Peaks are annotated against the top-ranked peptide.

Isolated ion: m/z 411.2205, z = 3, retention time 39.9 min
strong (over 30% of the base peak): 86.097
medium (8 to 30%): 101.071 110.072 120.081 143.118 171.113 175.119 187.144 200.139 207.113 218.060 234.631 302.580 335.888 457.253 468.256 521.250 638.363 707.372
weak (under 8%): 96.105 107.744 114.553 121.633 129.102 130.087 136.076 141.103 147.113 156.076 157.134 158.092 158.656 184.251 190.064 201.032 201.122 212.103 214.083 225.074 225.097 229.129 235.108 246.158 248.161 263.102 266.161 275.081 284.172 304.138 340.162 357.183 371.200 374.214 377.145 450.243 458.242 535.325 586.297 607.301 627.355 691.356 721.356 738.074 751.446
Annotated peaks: 175.119 = y1, 246.158 = y2, 374.214 = y3, 521.250 = y4, 691.356 = y6, 158.092 = y1-NH3, 229.129 = y2-NH3, 457.253 = y4-CH4SO, 627.355 = y6-CH4SO, 200.139 = a2, 86.097 = Imm-L/I, 101.071 = Imm-Q
Proposed sequence: NIEALGIM[Oxidation]QAR
Probability correct: 0.99
PTMs: oxidation on M8 | Elemental formula: C51H90N16O17S | Share of listed intensity explained: 34% | Taxon: Aspergillus brasiliensis | Observed mass: 1230.640 Da | Residues the ladder does not order: N1-L5, G6-I7

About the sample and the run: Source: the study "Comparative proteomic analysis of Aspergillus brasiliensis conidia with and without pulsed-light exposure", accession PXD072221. Sample origin: Aspergillus brasiliensis CBS 101740. The sample: strain: CBS 101740; material: conidia; treatment: untreated control; dose: 0 J/cm2. The sample was digested using trypsin. These spectra were measured on Q Exactive HF.